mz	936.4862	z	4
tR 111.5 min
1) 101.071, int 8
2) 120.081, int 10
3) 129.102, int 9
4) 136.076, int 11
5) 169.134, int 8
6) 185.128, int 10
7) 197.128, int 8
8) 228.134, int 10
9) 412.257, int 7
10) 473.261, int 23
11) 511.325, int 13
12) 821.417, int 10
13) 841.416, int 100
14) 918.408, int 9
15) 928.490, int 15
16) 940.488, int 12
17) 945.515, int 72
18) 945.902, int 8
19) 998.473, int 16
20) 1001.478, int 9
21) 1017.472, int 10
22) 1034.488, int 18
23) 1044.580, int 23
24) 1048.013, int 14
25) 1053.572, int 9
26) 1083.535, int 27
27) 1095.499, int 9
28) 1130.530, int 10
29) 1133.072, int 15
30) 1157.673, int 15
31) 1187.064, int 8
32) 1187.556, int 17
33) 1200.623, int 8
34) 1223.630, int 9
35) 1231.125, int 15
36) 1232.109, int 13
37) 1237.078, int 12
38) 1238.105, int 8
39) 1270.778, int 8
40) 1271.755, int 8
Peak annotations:
945.515	y9
473.261	y9 2+
1044.580	y10 +V
1157.673	y11 +I
185.128	b2 +AL
412.257	b4 +VQ
511.325	b5 +V
1130.530	b20 2+
1187.556	b22 2+ +GG
1237.078	b23 2+ +V
129.102	y1-H2O
928.490	y9-NH3
101.071	imm(Q)
120.081	imm(F)
ID: ALVQVVN(deam)C(cam)N(deam)GERVFDGELQEGGVLIVPQNFAVAAK
How sure: weak
Other contenders: ALVQVVNC(cam)N(deam)GERVFDGELQ(deam)EGGVLIVPQNFAVAAK (very weak); ALVQVVN(deam)C(cam)NGERVFDGELQEGGVLIVPQNFAVAAK via the M+1 peak (very weak)
Observed mass: 3741.916 Da

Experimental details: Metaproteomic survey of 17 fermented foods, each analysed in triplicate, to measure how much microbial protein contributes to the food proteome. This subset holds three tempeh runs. Conditions of this sample: material: tempeh; extract: SDS lysate, S-Trap tryptic peptides. Proteins were proteolysed with trypsin. Fragment spectra were generated by HCD and measured on Orbitrap Exploris 480.